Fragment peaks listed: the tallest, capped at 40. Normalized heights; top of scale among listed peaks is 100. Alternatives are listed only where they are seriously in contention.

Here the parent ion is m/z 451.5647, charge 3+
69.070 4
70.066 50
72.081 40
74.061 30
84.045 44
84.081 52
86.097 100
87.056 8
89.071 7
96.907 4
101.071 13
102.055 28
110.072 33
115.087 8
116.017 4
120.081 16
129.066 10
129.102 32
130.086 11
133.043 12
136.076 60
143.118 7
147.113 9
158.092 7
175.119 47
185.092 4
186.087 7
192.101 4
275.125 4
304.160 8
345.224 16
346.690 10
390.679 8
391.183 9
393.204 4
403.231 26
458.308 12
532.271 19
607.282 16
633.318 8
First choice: YTRGEITEVER (secure, 99%)
Modified residues: none
Theoretical neutral mass: 1351.6732 Da
Error: -0.7 ppm
Explained intensity: 55%
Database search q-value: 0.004
Precursor neutral mass: 1351.672 Da
Residues whose order the peaks leave open: Y1-E5
Peak annotations:
m/z 72.081: Imm-V
m/z 74.061: Imm-T
m/z 84.045: Imm-E-18
m/z 86.097: Imm-L/I
m/z 102.055: Imm-E
m/z 136.076: Imm-Y
m/z 158.092: y1-17
m/z 175.119: y1
m/z 304.160: y2
m/z 403.231: y3
m/z 532.271: y4
m/z 607.282: b5
m/z 633.318: y5

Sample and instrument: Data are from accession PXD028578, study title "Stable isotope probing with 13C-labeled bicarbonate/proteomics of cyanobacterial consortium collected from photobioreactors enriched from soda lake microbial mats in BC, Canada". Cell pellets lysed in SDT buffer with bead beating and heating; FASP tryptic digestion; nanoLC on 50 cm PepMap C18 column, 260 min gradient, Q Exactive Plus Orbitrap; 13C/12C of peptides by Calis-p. Recorded for this sample: organism: cyanobacterial consortium (Candidatus Phormidium alkaliphilum with heterotrophic bacteria); material: cell pellet; treatment: 13C-bicarbonate (2% 13C); setting: stirred photobioreactor, 16:8 h light:dark. The digest was prepared with trypsin. Fragmented by HCD.